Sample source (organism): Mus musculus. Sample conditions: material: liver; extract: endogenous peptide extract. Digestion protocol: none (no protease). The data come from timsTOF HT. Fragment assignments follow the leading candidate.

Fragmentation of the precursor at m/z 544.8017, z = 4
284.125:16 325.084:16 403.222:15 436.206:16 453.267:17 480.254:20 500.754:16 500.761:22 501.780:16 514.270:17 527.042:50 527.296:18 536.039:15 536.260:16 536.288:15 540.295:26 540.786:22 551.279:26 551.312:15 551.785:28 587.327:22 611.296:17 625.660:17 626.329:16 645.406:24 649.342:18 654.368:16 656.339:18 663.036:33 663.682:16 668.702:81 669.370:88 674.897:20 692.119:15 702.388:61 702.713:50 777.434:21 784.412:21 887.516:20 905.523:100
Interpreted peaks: 645.406 [y5], 905.523 [y7 +PY], 453.267 [y7++], 668.702 [y17+++], 501.780 [y17++++], 702.388 [y18+++ +T], 527.042 [y18++++], 626.329 [b6], 887.516 [y7-H2O], 284.125 [b3-H2O], 540.295 [p-H2O++++], 527.296 [y18++++ iso1]
Putative peptide: ATEARPTTEKSVPYQRTLK (0.90)
PTMs: none
Calculated monoisotopic mass: 2175.1648 Da
Bonds covered: 5 of 18
Precursor neutral mass: 2175.178 Da
Order not shown by the fragments: E3-P6, T7-V12, P13-Y14, Q15-K19